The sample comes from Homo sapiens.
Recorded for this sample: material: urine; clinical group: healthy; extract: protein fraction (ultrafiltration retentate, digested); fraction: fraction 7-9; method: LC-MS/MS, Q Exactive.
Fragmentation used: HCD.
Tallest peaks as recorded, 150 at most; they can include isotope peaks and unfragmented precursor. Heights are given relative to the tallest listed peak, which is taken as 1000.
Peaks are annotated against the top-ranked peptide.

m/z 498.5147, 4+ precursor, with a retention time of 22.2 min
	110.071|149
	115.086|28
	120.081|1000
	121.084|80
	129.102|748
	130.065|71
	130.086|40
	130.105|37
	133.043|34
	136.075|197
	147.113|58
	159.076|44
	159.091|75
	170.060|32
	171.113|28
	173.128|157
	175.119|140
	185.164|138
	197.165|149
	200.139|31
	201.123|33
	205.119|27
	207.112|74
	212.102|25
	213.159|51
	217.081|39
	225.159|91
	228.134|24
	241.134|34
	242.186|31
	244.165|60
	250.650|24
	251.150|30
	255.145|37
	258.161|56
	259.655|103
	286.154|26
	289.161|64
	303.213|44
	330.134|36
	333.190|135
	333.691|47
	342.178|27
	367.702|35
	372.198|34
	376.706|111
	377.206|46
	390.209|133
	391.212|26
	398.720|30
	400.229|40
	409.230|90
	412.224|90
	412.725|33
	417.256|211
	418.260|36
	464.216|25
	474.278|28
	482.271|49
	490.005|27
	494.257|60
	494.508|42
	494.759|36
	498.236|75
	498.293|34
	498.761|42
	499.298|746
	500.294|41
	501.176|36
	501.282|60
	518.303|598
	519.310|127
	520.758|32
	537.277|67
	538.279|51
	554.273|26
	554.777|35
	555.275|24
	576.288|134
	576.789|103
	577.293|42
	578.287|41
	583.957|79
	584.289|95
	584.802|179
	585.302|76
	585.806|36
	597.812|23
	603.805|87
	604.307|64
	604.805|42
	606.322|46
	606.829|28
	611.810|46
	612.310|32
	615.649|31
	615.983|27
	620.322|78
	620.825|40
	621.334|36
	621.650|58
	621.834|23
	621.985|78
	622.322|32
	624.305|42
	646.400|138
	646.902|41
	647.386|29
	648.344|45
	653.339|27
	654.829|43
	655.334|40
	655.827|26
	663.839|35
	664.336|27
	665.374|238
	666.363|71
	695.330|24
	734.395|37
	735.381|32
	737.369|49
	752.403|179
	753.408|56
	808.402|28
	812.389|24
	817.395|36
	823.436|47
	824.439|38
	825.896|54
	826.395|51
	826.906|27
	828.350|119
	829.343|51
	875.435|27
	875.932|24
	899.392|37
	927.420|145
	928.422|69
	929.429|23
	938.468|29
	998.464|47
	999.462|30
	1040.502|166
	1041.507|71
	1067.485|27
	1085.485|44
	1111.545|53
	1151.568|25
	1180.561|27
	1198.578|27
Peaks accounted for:
147.11 y1 +K
303.21 y2 +R
417.26 y3 +N
518.30 y4 +T
259.66 y4++
665.37 y5 +F
333.19 y5++
752.40 y6 +S
376.71 y6++
823.44 y7 +A
412.22 y7++
938.47 y8 +D
825.90 y13++
875.44 y14++ +V
583.96 y14+++
621.65 y15+++ +L
242.19 b2 +KL
584.80 b9++
390.21 b9+++
620.32 b10++ +A
663.84 b11++ +S
737.37 b12++ +F
615.65 b15+++ +TNR
129.10 y1-H2O
130.09 y1-NH3
400.23 y3-NH3
500.29 y4-H2O
501.28 y4-NH3
250.65 y4-H2O++
648.34 y5-NH3
734.40 y6-H2O
735.38 y6-NH3
367.70 y6-H2O++
225.16 b2-NH3
1151.57 b9-NH3
576.29 b9-NH3++
611.81 b10-NH3++
654.83 b11-H2O++
494.26 p-NH3++++
159.08 internal AS
185.16 internal LV-CO
213.16 internal LV
217.08 internal TD
372.20 internal TNR
120.08 imm(F)
136.08 imm(Y)
121.08 imm(F) iso1
130.11 y1-H2O iso1
333.69 y5++ iso1
377.21 y6++ iso1
412.73 y7++ iso1
418.26 y3 iso1
494.51 p-NH3++++ iso1
494.76 p-NH3++++ iso2
519.31 y4 iso1
576.79 b9-NH3++ iso1
577.29 b9-NH3++ iso2
584.29 y14+++ iso1
585.30 b9++ iso1
585.81 b9++ iso2
612.31 b10-NH3++ iso1
615.98 b15+++ iso1
620.83 b10++ iso1
621.99 y15+++ iso1
622.32 y15+++ iso2
655.33 b11-H2O++ iso1
664.34 b11++ iso1
753.41 y6 iso1
824.44 y7 iso1
826.40 y13++ iso1
875.93 y14++ iso1
Sequence: KLVYREYTDASFTNRK - 0.99
Monoisotopic mass: 1990.0272 Da
Matched intensity: 59%
Cleavages seen: 11 of 15
Order not fixed by the main ion series: Y4-T8